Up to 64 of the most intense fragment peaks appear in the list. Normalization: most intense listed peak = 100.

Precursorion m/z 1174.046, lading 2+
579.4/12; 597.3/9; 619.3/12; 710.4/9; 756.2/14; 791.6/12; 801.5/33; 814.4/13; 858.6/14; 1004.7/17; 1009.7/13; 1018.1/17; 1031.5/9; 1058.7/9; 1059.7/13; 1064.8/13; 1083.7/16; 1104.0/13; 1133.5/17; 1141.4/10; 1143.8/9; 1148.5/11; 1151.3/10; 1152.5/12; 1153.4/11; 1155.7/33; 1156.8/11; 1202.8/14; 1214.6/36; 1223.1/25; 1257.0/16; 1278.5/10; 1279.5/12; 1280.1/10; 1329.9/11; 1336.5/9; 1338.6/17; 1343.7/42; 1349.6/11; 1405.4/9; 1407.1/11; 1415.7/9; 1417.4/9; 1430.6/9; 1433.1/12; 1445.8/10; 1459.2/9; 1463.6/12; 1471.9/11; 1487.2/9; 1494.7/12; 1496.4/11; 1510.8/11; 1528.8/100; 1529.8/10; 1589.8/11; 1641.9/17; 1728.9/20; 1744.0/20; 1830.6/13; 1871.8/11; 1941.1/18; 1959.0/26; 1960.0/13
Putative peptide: AAGLYETIGQEMDDAYMVELK, 99%
Theoretical neutral mass: 2346.0760 Da
Taxon: Butyrivibrio fibrisolvens
Observed mass: 2346.077 Da
Order not shown by the fragments: A1-L4, Y5-T7, G9-Q10, A15-Y16, M17-V18, E19-K21
Marked peaks:
y9: 1083.7
y10: 1214.6
y11: 1343.7
y13: 1528.8
y14: 1641.9
y17(2+): 1018.1
b10: 1004.7
b14: 1494.7
b16: 1728.9
b18: 1959.0
y13-18: 1510.8
b8-18: 801.5
b9-18: 858.6
a8: 791.6
y13+i: 1529.8
b18+i: 1960.0

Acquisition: Recorded for this sample: medium: YCFA medium. Protease for the digest: trypsin. Fragmented by CID. Fragments were measured at unit resolution, so match them within 0.5 m/z.